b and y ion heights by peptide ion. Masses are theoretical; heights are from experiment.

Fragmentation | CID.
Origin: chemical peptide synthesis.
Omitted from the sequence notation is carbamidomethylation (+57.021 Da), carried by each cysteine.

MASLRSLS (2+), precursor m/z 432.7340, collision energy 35
203.085: 34 b2
219.134: 9 y2
288.179: 2 y5++
290.117: 5 b3
306.166: 2 y3
331.695: 6 y6++
380.213: 52 b7++
403.201: 3 b4
462.267: 11 y4
559.302: 8 b5
575.351: 11 y5
646.334: 4 b6
662.383: 100 y6
733.420: 27 y7
759.418: 17 b7

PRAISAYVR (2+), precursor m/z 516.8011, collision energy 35
175.119: 20 y1
254.161: 19 b2
274.187: 3 y2
325.198: 3 b3
380.211: 4 b7++
429.745: 2 b8++
437.251: 5 y3
438.282: 6 b4
468.275: 11 y8++
508.288: 100 y4
525.314: 2 b5
595.320: 21 y5
596.352: 18 b6
708.404: 20 y6
759.415: 38 b7
779.441: 72 y7
858.483: 44 b8

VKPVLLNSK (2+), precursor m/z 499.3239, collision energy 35
228.171: 17 b2
385.742: 10 y7++
449.790: 3 y8++
574.356: 1 y5
770.477: 100 y7

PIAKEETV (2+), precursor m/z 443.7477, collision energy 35
211.144: 21 b2
219.134: 5 y2
282.181: 3 b3
334.684: 1 b6++
385.208: 22 b7++
395.221: 6 y7++
410.276: 2 b4
539.319: 1 b5
605.314: 6 y5
668.361: 8 b6
676.351: 100 y6
769.409: 13 b7
789.435: 13 y7